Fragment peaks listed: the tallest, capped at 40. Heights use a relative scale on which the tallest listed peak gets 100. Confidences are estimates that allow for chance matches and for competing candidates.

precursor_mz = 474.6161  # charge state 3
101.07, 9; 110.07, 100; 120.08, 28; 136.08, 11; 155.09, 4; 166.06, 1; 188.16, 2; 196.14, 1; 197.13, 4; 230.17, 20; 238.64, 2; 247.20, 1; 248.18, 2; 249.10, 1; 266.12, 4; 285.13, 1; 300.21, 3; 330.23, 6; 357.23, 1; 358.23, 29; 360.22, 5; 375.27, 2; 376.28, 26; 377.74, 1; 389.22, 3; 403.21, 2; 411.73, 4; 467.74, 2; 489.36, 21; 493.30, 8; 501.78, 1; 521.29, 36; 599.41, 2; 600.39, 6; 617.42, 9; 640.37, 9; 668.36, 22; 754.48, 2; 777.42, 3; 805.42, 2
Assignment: [TMT6plex]-QYFHQLK[TMT6plex]
Match probability: 99%
Could also be: none
Molecular formula: C62[13C]8H106N14[15N]2O15 | Calculated mass: 1420.8233 Da | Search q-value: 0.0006 | From protein: Leucine-rich PPR motif-containing protein, mitochondrial (LRPPRC, G1T8M9) | Position in protein: 670-676 | Observed mass: 1420.826 Da | Residues whose order the peaks leave open: none
Interpreted peaks:
101.07 → Imm-Q
110.07 → Imm-H
120.08 → Imm-F
136.08 → Imm-Y
230.17 → cleaved tag
266.12 → HQ internal
285.13 → FH internal
330.23 → a1
358.23 → b1
376.28 → y1
377.74 → y4^2+
403.21 → b4^2+
489.36 → y2
493.30 → a2
521.29 → b2
599.41 → y3-H2O
600.39 → y3-NH3
617.42 → y3
640.37 → a3
668.36 → b3
754.48 → y4
777.42 → a4
805.42 → b4

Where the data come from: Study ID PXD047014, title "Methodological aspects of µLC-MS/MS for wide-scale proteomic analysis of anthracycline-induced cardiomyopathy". Source organism: Oryctolagus cuniculus. The sample: strain: New Zealand White; material: left ventricular myocardium; tmt channels: daunorubicin-treated and saline control, 3 animals each. enzyme=trypsin. Instrument: Q Exactive; fragmentation: HCD.